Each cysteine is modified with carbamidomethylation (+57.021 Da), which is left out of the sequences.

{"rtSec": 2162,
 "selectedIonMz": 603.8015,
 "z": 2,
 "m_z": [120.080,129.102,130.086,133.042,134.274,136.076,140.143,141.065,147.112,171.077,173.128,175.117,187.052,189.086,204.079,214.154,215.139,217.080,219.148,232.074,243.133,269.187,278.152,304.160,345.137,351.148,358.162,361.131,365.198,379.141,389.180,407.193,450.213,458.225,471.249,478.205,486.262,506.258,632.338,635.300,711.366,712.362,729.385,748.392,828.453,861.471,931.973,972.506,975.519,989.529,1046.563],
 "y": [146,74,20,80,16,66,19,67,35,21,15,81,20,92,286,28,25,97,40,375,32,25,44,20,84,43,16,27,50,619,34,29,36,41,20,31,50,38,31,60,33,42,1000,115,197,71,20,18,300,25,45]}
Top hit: CAFVPTNLER
Probability: 0.99
Lower-ranked matches: none in contention
Mods: only the fixed ones
Theoretical neutral mass: 1205.5863 Da
Mass error: +1.8 ppm
Share of listed intensity explained: 73%
Cleavages seen: 7 of 9
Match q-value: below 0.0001
Protein's organism: Caenorhabditis elegans
Residues the ladder does not order: T6-L8
Peak assignments:
175.117	y(1)
304.160	y(2)
632.338	y(5)
729.385	y(6)
365.198	y(6)(2+)
828.453	y(7)
975.519	y(8)
1046.563	y(9)
232.074	b(2)
379.141	b(3)
478.205	b(4)
712.362	y(6)-NH3
361.131	b(3)-H2O
133.042	a(1)
204.079	a(2)
351.148	a(3)
450.213	a(4)
215.139	LE-CO internal
243.133	LE internal
458.225	TNLE internal
120.080	Imm-F

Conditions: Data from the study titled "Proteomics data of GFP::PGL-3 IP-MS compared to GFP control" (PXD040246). Sample source (organism): Caenorhabditis elegans. Sample details: material: embryos; treatment: heat stress (26 °C); extract: GFP-Trap immunoprecipitation. enzyme=trypsin. Run on Orbitrap Exploris 480, fragmented with HCD.